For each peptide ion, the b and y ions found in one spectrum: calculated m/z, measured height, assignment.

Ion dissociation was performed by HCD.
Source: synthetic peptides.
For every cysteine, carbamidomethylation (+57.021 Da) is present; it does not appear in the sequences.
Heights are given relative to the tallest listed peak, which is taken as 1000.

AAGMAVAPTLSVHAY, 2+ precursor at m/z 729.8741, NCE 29
143.081(70) b2+
182.081(160) y1+
200.103(370) b3+
253.118(40) y2+
331.143(350) b4+
390.177(430) y3+
402.181(390) b5+
444.235(90) y8++
479.753(30) y9++
489.246(70) y4+
501.249(270) b6+
572.286(120) b7+
576.278(130) y5+
630.326(70) y12++
639.337(30) b14++
689.362(70) y6+
790.409(50) y7+
887.462(1000) y8+
958.499(840) y9+
1057.568(370) y10+
1128.605(390) y11+

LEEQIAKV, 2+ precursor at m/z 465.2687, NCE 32
118.086(150) y1+
243.134(1000) b2+
246.181(790) y2+
317.218(690) y3+
372.177(140) b3+
430.302(360) y4+
500.235(330) b4+
558.361(210) y5+
613.319(60) b5+
684.356(30) b6+
687.404(990) y6+
812.451(20) b7+
816.446(730) y7+

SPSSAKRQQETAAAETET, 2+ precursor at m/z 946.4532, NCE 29
185.092(120) b2+
249.108(30) y2+
272.124(80) b3+
350.156(110) y3+
430.193(70) b5+
479.198(30) y4+
550.235(40) y5+
558.288(50) b6+
600.802(70) b11++
636.321(190) b12++
671.839(500) b13++
707.358(600) b14++
714.389(100) b7+
771.879(1000) b15++
810.895(40) y15++
822.403(610) b16++
842.448(100) b8+
854.411(70) y16++
886.924(950) b17++
902.937(40) y17++
970.506(110) b9+
1099.549(170) b10+
1200.597(120) b11+
1271.634(210) b12+
1334.618(60) y12+
1342.671(290) b13+
1413.708(200) b14+
1542.751(110) b15+

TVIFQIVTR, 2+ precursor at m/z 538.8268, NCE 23
175.119(30) y1+
201.123(650) b2+
276.167(70) y2+
308.692(20) y5++
314.207(220) b3+
375.235(100) y3+
382.227(30) y6++
438.769(350) y7++
461.276(50) b4+
488.319(160) y4+
589.334(30) b5+
616.378(310) y5+
702.419(30) b6+
763.446(690) y6+
801.487(20) b7+
876.530(1000) y7+